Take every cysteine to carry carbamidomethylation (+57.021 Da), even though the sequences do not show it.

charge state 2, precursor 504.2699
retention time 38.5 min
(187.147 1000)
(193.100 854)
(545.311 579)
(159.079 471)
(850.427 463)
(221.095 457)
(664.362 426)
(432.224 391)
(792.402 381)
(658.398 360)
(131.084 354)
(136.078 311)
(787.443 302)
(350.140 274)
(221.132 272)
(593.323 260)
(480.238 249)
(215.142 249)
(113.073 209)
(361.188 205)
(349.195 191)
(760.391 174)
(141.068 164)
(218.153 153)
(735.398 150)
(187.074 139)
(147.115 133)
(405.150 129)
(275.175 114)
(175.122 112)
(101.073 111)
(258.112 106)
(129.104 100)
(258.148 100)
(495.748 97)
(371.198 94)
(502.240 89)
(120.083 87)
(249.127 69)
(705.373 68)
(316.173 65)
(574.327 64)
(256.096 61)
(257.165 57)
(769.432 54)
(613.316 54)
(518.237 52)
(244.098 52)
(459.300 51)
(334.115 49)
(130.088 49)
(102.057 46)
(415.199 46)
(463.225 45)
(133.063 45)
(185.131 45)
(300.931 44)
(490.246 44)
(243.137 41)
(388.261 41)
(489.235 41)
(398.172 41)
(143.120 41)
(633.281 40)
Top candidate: GYEIIAGER
Match probability: 0.99
Modified residues: none
Molecular formula: C44H70N12O15
Theoretical neutral mass: 1006.5084 Da
Precursor mass error: +16.7 ppm
Matched intensity: 36%
Backbone bonds with an ion: 6 of 8
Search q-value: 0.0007
Measured neutral mass: 1006.525 Da
Order not fixed by the main ion series: G1-Y2, G7-E8
What each peak is: 193.100 is a2, 545.311 is y5, 221.095 is b2, 432.224 is y4, 658.398 is y6, 136.078 is imm. Y, 787.443 is y7, 350.140 is b3, 361.188 is y3, 175.122 is y1, 258.112 is int. AGE, 371.198 is int. IAGE, 769.432 is y7-H2O, 102.057 is imm. E, 415.199 is y4-NH3, 463.225 is b4
Likely also present: TLSMDAIQK (2+, m/z 503.77): 147.115 is y1, 215.142 is b2, 275.175 is y2, 388.261 is y3, 459.300 is y4, 574.327 is y5, 705.373 is y6, 792.402 is y7

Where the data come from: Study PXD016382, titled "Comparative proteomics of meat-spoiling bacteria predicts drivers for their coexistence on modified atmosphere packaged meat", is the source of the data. Experimental condition: material: bacterial cells; medium: meat simulation medium; time: exponential growth phase. Enzymatic digestion was performed using trypsin. Precursors were fragmented using HCD; instrument: Q Exactive HF-X.